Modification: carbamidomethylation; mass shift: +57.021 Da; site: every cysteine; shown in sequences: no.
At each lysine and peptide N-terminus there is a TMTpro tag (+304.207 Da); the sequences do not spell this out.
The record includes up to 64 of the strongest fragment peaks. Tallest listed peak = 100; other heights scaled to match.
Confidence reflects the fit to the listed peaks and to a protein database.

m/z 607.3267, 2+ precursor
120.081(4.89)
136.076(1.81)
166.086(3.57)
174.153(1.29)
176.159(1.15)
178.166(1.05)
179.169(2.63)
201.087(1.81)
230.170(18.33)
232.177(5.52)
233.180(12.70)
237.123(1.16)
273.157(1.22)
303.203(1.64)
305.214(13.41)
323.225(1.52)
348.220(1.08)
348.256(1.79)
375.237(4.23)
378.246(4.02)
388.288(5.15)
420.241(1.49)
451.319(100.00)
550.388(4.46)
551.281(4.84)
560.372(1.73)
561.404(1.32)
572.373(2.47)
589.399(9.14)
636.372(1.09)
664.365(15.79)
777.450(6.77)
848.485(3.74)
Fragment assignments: 664.365 -> b3, 305.214 -> intact tag, 777.450 -> b4, 120.081 -> imm. F, 551.281 -> b2, 848.485 -> b5, 166.086 -> y1, 420.241 -> b1, 237.123 -> y2, 636.372 -> a3
Shortlist:
* DMLLAEAF, probability 99%
Modified residues: only the fixed ones
Elemental formula: C49[13C]7H89N9[15N]2O16S
Precursor error: +0.3 ppm
Source protein: Unconventional myosin-XVIIIa (Myo18a, D3ZFD0)
Organism: Rattus norvegicus
Cleavage: one end was not made by the enzyme
Order not fixed by the main ion series: none

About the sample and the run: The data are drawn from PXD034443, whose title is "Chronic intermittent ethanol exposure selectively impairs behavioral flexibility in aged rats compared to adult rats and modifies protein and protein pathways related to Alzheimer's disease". The sample originates from Rattus norvegicus. Sample conditions: material: hippocampus; time: aged (70 weeks old at start); tmt mix: ethanol gavage and water gavage rats; fraction: 21. The protease here was trypsin. What were the spectra measured on? Q Exactive HF.